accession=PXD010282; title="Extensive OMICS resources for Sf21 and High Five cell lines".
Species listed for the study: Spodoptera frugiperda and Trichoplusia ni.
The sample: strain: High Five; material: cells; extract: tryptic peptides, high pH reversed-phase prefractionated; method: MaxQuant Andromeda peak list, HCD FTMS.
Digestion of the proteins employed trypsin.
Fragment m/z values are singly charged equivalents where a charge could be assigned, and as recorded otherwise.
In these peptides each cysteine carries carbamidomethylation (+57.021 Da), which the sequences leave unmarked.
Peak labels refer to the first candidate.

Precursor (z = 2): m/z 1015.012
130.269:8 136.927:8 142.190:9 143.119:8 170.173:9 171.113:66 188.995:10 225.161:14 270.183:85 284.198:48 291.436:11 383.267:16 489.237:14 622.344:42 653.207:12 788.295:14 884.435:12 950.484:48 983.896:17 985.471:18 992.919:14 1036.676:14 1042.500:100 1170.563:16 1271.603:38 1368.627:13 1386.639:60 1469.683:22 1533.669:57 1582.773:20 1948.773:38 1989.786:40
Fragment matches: a2 at 143.119 | b2 at 171.113 | b3 at 270.183 | int. AVL at 284.198 | b4 at 383.267 | int. LLM(ox)D at 489.237 | y6 at 622.344 | y8 at 884.435 | y9 at 985.471 | y10 at 1042.500 | y11 at 1170.563 | y12 at 1271.603 | y13-H2O at 1368.627 | y13 at 1386.639 | y14-CH4SO at 1469.683 | y14 at 1533.669
Match: VAVLLM(ox)DTQGTFDSTSTVK
Confidence in the match: 0.99
Elemental formula: C87H145N21O32S; Share of listed intensity explained: 68%; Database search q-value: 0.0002; Protein match: Atlastin-like (LOC113504945, A0A7E5WSI4); Residues: 125-143; Organism: Trichoplusia ni; Neutral mass: 2028.009 Da; Stretches of unproven order: V1-A2, F12-D13, S14-K19